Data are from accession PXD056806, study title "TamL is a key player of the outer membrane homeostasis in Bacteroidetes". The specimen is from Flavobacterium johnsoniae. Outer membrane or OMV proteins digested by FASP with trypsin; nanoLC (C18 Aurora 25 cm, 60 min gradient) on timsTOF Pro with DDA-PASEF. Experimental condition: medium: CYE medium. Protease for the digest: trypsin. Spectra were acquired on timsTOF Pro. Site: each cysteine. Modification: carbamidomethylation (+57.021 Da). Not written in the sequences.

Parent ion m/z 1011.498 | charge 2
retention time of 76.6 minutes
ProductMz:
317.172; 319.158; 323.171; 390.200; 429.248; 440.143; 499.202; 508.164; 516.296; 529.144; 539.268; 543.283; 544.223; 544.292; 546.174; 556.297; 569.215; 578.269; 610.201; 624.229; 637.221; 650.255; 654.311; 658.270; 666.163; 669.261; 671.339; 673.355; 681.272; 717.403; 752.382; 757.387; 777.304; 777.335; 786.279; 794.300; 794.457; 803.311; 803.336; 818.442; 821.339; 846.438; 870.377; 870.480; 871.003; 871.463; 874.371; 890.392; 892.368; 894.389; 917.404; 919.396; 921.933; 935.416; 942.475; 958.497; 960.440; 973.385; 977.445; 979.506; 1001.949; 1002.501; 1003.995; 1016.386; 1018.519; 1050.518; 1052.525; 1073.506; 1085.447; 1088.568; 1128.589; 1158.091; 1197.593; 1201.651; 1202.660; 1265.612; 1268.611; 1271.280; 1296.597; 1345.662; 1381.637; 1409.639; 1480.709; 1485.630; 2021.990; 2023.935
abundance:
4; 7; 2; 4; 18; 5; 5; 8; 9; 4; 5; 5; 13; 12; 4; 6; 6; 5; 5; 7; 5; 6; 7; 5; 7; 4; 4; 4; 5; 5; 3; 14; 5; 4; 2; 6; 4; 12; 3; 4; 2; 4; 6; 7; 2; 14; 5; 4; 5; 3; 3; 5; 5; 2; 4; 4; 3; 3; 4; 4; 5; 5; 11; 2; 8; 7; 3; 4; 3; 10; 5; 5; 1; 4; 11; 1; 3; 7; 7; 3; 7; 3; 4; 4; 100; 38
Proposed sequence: IAEDDNYLAFLDVNPNAK, 90%
Mods: none; Matched intensity: 34%; Bond coverage: 8 of 17; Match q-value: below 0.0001; Source protein: Histidine triad (HIT) family protein (SAMN05444388_101339, A0A1M6R7D0); Location: 18-35; Species: Flavobacterium johnsoniae; Neutral mass: 2020.981 Da; Residues the ladder does not order: I1-D5, A9-F10, D12-V13, P15-K18
Explained peaks:
mz,ion
2021.990,p
429.248,y4
757.387,y7
544.223,b5
803.311,b7-H2O
1088.568,y10
870.480,y8
658.270,b6
1002.501,p-H2O++
543.283,y5
1201.651,y11
917.404,b8-NH3
821.339,b7
1265.612,b11